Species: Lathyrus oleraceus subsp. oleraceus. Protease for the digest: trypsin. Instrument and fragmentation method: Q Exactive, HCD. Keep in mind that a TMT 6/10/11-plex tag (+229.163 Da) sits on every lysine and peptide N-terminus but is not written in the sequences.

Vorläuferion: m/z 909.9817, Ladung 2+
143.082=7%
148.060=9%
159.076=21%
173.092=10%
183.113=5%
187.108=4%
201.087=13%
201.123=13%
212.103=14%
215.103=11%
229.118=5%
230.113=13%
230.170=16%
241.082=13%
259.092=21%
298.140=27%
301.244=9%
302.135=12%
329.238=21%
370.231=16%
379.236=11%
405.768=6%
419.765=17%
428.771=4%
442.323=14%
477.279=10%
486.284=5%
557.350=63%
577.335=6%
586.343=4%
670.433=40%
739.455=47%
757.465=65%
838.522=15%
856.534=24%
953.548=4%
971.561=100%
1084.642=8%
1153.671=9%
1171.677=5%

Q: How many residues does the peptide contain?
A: The peptide has 16 residues.

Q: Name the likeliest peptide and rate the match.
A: VLDLSVDLSAASAAEE
ID confidence: confident

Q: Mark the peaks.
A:
143.082: int. AA
148.060: y1
159.076: int. SA
173.092: int. AE-CO
183.113: int. LS-H2O
187.108: int. SV
201.087: int. AE
201.123: int. LS
212.103: int. SAA-H2O
215.103: int. VD
229.118: int. LD
230.113: int. SAA
230.170: tag ion
259.092: y2-H2O
301.244: a1
302.135: int. SVD
329.238: b1
442.323: b2
557.350: b3
670.433: b4
739.455: b5-H2O
757.465: b5
838.522: b6-H2O
856.534: b6
953.548: b7-H2O
971.561: b7
1084.642: b8
1153.671: b9-H2O
1171.677: b9

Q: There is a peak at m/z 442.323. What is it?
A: The peak at m/z 442.323 is assigned to b2, which represents the first 2 residues (VL), charge 1+.

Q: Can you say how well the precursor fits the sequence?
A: The computed m/z is 909.9803; the error is therefore +1.5 ppm.

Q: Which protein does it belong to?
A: Guanosine nucleotide diphosphate dissociation inhibitor (KIW84_071644, A0A9D4VKR1, Pisum sativum), residues 429 to 444.